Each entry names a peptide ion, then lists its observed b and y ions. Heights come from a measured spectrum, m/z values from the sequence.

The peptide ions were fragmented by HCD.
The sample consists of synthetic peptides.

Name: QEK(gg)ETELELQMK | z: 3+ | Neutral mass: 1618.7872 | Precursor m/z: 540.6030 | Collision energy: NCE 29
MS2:
> 991.513 0.06 "y8"
> 890.465 0.16 "y7"
> 859.379 0.08 "b6"
> 761.423 0.57 "y6"
> 681.850 0.05 "y10++"
> 648.339 1.00 "y5"
> 519.296 0.74 "y4"
> 406.212 0.24 "y3"
> 381.215 0.07 "y6++"
> 278.153 0.36 "y2"
> 258.108 0.07 "b2"
> 147.113 0.34 "y1"

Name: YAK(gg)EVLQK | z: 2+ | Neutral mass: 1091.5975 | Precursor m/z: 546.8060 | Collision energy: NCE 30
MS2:
> 946.499 0.14 "b7"
> 929.541 0.56 "y7"
> 858.504 1.00 "y6"
> 818.441 0.27 "b6"
> 705.357 0.23 "b5"
> 616.366 0.72 "y5"
> 606.288 0.13 "b4"
> 487.324 0.30 "y4"
> 477.246 0.46 "b3"
> 465.274 0.51 "y7++"
> 429.756 0.53 "y6++"
> 409.724 0.03 "b6++"
> 388.255 0.37 "y3"
> 275.171 0.32 "y2"
> 235.108 0.43 "b2"
> 147.113 0.55 "y1"

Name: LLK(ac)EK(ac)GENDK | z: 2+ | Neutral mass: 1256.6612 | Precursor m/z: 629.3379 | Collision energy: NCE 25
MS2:
> 1111.563 0.32 "b9"
> 882.493 0.13 "b7"
> 861.395 1.00 "y7"
> 732.352 0.45 "y6"
> 696.429 0.35 "b5"
> 562.247 0.48 "y5"
> 526.324 0.26 "b4"
> 397.281 0.03 "b3"
> 376.183 0.28 "y3"
> 262.140 0.14 "y2"
> 147.113 0.34 "y1"

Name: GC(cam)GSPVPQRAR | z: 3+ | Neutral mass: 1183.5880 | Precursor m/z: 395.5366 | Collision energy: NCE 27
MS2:
> 627.369 0.06 "y5"
> 484.275 1.00 "y9++"
> 455.764 0.10 "y8++"
> 412.248 0.27 "y7++"
> 363.722 0.01 "y6++"
> 314.188 0.08 "y5++"
> 218.059 0.08 "b2"
> 175.119 0.02 "y1"